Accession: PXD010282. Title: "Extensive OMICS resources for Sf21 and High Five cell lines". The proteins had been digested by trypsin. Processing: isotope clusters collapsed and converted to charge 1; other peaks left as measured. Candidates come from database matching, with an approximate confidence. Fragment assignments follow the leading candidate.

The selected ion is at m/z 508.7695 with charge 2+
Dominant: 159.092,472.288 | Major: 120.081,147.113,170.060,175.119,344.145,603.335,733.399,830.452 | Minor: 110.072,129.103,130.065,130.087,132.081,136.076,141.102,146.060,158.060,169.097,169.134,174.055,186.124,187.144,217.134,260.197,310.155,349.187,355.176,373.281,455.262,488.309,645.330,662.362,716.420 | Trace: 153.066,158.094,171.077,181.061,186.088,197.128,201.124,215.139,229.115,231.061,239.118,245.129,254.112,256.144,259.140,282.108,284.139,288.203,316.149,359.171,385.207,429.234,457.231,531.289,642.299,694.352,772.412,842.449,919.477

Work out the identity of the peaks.
y1	175.119
y4	472.288
y5	662.362
y6	733.399
y7	830.452
b2	284.139
b3	355.176
b5	642.299
y1-NH3	158.094
y2-NH3	259.140
y4-NH3	455.262
y5-NH3	645.330
a2	256.144
internal-PAW[Trp->Kynurenin]	359.171
immonium W	159.092

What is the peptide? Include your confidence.
WPAW[Trp->Kynurenin]PVTR (0.90)